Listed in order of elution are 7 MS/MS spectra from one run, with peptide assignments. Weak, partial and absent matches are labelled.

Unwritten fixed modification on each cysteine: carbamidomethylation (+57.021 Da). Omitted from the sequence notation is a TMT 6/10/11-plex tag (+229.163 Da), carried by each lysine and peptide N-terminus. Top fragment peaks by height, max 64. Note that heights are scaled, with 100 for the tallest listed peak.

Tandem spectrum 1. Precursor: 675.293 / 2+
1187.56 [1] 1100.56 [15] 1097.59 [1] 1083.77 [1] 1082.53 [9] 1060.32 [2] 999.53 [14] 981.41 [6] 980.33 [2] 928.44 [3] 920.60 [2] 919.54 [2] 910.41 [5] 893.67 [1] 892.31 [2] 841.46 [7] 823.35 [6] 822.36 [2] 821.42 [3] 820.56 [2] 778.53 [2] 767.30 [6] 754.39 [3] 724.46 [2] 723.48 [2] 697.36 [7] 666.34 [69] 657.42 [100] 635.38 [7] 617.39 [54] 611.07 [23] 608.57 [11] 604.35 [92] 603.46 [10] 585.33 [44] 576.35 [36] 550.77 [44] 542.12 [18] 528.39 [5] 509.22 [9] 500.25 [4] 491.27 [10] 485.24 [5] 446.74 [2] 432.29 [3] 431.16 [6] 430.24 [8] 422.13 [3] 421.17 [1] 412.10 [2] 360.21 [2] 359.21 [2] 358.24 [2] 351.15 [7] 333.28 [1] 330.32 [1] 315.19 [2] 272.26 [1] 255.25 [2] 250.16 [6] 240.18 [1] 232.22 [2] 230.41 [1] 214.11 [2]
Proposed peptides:
1. SS[+79.9663]VNGSSATSSG [medium]
2. S[+79.9663]SVNGSSATSSG [very low]
Peaks accounted for (best match):
m/z 250.16: y3
m/z 351.15: y4
m/z 422.13: y5
m/z 485.24: b3-98
m/z 491.27: y6-18
m/z 509.22: y6
m/z 635.38: y8-18
m/z 666.34: parent-18^2+
m/z 697.36: b4
m/z 754.39: b5
m/z 767.30: y9
m/z 823.35: b6-18
m/z 841.46: b6
m/z 910.41: b7-18
m/z 928.44: b7
m/z 981.41: b8-18
m/z 999.53: b8
m/z 1082.53: b9-18
m/z 1100.56: b9
m/z 1187.56: b10

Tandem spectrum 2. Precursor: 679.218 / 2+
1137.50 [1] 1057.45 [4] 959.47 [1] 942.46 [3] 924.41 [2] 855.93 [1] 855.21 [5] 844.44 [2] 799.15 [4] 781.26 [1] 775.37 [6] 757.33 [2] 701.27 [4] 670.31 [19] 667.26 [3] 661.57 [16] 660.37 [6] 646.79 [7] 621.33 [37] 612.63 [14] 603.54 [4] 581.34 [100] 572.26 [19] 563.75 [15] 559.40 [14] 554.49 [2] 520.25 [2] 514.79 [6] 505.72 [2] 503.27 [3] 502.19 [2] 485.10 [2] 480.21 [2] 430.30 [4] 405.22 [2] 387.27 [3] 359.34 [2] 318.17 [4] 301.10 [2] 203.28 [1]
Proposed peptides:
1. EAETDS[+79.9663]DS[+79.9663]D [medium]
2. EAET[+79.9663]DSDS[+79.9663]D [very low]
Peaks accounted for (best match):
m/z 301.10: y2
m/z 318.17: y3-98
m/z 359.34: b1
m/z 430.30: b2
m/z 485.10: y4-98
m/z 559.40: b3
m/z 660.37: b4
m/z 670.31: parent-18^2+
m/z 701.27: y6-98
m/z 775.37: b5
m/z 799.15: y6
m/z 844.44: b6-98
m/z 924.41: b6-18
m/z 942.46: b6
m/z 959.47: b7-98
m/z 1057.45: b7

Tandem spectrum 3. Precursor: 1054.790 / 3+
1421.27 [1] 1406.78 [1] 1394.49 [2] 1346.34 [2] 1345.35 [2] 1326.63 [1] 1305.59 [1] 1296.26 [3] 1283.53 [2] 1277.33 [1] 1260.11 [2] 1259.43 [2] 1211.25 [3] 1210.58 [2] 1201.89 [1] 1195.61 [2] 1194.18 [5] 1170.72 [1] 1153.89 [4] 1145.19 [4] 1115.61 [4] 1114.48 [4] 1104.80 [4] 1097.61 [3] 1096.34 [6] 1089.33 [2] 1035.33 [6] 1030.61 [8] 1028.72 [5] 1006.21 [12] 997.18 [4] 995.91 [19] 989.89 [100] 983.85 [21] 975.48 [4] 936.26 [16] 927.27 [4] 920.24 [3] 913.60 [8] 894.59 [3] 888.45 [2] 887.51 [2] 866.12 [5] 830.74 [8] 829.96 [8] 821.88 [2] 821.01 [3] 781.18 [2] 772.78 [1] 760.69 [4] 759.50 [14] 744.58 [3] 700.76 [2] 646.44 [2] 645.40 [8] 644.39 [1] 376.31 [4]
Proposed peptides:
1. REEDEPEERSGDET[+79.9663]PGS[+79.9663]EVPGDK [fairly high]
2. REEDEPEERS[+79.9663]GDETPGS[+79.9663]EVPGDK [very low]
3. REEDEPEERS[+79.9663]GDET[+79.9663]PGSEVPGDK [very low]
Mods: phosphorylation on T14 and phosphorylation on S17 | Chemical formula: C117[13C]8H200N32[15N]2O57P2 | Monoisotopic mass: 3161.3481 Da | Intensity explained: 19% | Cleavages seen: 5 of 22 | Order taken from the database: R1-D4, E5-E7, E8-E13, T14-V19, P20-D22
Peaks accounted for (best match):
m/z 376.31: y1
m/z 645.40: y4
m/z 646.44: y4 isotope
m/z 759.50: b4
m/z 760.69: b4 isotope
m/z 821.01: b12-18^2+
m/z 894.59: b13^2+
m/z 936.26: b14-98^2+
m/z 1114.48: b7
m/z 1115.61: b7 isotope
m/z 1210.58: b19-98^2+
m/z 1345.35: b22-98^2+

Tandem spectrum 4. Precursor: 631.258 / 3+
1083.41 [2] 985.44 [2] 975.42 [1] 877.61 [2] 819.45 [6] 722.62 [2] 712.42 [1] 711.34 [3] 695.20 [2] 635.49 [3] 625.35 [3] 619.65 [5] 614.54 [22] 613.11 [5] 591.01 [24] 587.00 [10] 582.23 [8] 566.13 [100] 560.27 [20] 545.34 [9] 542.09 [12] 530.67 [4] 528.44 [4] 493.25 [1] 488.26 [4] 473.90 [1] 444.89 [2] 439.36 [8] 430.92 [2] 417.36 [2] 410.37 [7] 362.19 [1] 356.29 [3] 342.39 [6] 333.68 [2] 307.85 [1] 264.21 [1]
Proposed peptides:
1. NSNS[+79.9663]PPS[+79.9663]PSSMNQR [fairly high]
2. NS[+79.9663]NSPPS[+79.9663]PSSMNQR [very low]
Mods: phosphorylation on S4 and phosphorylation on S7 | Chemical formula: C66[13C]4H117N22[15N]O32P2S | Monoisotopic mass: 1890.7535 Da | Intensity explained: 32% | Cleavages seen: 5 of 13 | Order taken from the database: N1-N3, P5-S7, P8-S9, S10-M11, N12-R14
Peaks accounted for (best match):
m/z 410.37: y7^2+
m/z 417.36: y3
m/z 488.26: b7-98^2+
m/z 542.09: y10-98^2+ or y9^2+
m/z 545.34: b3
m/z 591.01: y10^2+
m/z 614.54: b4-98
m/z 635.49: y5
m/z 711.34: b5-98
m/z 819.45: y7
m/z 975.42: b7-98

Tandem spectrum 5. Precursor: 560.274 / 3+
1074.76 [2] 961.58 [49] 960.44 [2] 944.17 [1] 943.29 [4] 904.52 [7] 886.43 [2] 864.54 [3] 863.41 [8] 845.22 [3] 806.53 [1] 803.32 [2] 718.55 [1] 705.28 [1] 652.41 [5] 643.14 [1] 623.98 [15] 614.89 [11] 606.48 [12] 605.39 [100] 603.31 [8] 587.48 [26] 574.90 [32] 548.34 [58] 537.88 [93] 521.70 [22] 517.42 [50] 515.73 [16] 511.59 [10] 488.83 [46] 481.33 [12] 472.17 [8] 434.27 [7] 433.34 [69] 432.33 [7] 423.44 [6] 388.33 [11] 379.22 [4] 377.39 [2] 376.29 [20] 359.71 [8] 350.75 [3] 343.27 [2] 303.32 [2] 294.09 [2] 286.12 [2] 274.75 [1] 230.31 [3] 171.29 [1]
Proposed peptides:
1. GSFS[+79.9663]DTGLGDGK [medium]
2. GS[+79.9663]FSDTGLGDGK [very low]
Peaks accounted for (best match):
m/z 303.32: y4^2+
m/z 359.71: y5^2+
m/z 376.29: y1
m/z 377.39: y1 isotope
m/z 379.22: y6-18^2+
m/z 388.33: y6^2+
m/z 432.33: b7-98^2+
m/z 433.34: y2
m/z 434.27: y2 isotope
m/z 472.17: b7-18^2+
m/z 481.33: b7^2+
m/z 488.83: b8-98^2+
m/z 517.42: b9-98^2+
m/z 537.88: b8^2+
m/z 548.34: y3
m/z 574.90: b10-98^2+
m/z 603.31: b11-98^2+
m/z 605.39: y4
m/z 606.48: y4 isotope
m/z 614.89: b10-18^2+
m/z 623.98: b10^2+
m/z 652.41: b11^2+
m/z 705.28: b5-98
m/z 803.32: b5
m/z 806.53: b6-98
m/z 863.41: b7-98
m/z 864.54: b7-98 isotope
m/z 904.52: b6
m/z 961.58: b7

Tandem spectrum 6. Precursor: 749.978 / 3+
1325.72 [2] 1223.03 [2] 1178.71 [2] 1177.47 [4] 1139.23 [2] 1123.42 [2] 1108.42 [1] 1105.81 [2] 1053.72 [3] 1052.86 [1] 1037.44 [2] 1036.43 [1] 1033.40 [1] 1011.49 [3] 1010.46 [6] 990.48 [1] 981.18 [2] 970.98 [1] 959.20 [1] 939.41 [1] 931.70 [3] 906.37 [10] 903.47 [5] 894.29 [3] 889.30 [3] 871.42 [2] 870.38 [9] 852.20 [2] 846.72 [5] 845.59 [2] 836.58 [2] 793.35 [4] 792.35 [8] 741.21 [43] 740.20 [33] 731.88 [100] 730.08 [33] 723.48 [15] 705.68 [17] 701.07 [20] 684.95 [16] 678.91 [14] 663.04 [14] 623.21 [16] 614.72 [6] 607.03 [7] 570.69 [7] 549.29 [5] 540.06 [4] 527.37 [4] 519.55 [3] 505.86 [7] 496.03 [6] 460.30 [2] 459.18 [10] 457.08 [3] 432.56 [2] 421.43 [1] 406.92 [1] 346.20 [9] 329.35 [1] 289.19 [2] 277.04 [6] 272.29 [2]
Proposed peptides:
1. S[+79.9663]SS[+79.9663]DALSASFNGEM[+15.9949]LGNR [very low]
2. SS[+79.9663]S[+79.9663]DALSASFNGEM[+15.9949]LGNR [very low]
3. S[+79.9663]S[+79.9663]SDALSASFNGEM[+15.9949]LGNR [very low]
4. SSS[+79.9663]DALS[+79.9663]ASFNGEM[+15.9949]LGNR [very low]
Peaks accounted for (best match):
m/z 289.19: y2
m/z 346.20: y3
m/z 459.18: y4
m/z 460.30: y4 isotope
m/z 527.37: y9^2+
m/z 549.29: b9-98^2+
m/z 570.69: y10^2+
m/z 623.21: a3 or b10-98^2+
m/z 663.04: b10-18^2+
m/z 792.35: y7
m/z 793.35: y7 isotope
m/z 889.30: y8-17
m/z 906.37: y8
m/z 931.70: b16-98^2+
m/z 939.41: b7-98
m/z 1010.46: b8-98
m/z 1011.49: b8-98 isotope
m/z 1177.47: b9-18

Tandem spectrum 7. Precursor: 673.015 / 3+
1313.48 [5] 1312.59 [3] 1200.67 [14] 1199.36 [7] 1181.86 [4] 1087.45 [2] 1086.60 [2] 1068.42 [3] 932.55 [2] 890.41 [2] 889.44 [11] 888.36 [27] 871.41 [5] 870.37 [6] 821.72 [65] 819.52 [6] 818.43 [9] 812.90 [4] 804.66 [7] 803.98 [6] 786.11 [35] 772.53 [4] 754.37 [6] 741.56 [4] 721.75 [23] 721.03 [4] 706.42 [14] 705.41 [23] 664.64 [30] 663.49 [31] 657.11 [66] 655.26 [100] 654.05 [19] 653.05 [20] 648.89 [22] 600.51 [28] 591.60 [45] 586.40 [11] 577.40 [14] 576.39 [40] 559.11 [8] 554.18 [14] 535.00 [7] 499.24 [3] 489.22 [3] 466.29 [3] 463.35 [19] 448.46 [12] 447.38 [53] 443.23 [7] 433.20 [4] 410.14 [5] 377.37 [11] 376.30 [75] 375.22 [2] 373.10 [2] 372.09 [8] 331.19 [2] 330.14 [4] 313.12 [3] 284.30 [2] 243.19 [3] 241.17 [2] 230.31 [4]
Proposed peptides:
1. NS[+79.9663]ETFPTILEEAK [medium]
2. NSET[+79.9663]FPTILEEAK [very low]
Peaks accounted for (best match):
m/z 376.30: y1
m/z 377.37: y1 isotope
m/z 447.38: y2
m/z 448.46: y2 isotope
m/z 466.29: y6^2+
m/z 576.39: y3
m/z 577.40: y3 isotope
m/z 591.60: b8-18^2+
m/z 600.51: b8^2+
m/z 657.11: b9^2+
m/z 705.41: y4
m/z 721.75: b10^2+
m/z 772.53: b12-98^2+
m/z 786.11: b11^2+
m/z 818.43: y5
m/z 819.52: y5 isotope
m/z 821.72: b12^2+
m/z 870.37: b5-18
m/z 888.36: b5
m/z 889.44: b5 isotope
m/z 1068.42: b7-18
m/z 1086.60: b7
m/z 1312.59: b9

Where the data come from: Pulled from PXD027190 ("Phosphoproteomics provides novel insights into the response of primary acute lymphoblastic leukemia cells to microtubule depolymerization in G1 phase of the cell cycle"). Source species: Homo sapiens. Experimental condition: strain: ALL-5 primary acute lymphoblastic leukemia cells; material: cells (G1 phase, elutriated); health: acute lymphoblastic leukemia; medium: Iscove's Modified Dulbecco's Medium with supplements; extract: phosphopeptide enriched (TiO2 and Fe-NTA). Enzyme used for proteolysis: trypsin. What were the spectra measured on? Orbitrap Fusion Lumos. Fragments were measured at unit resolution, so match them within 0.5 m/z.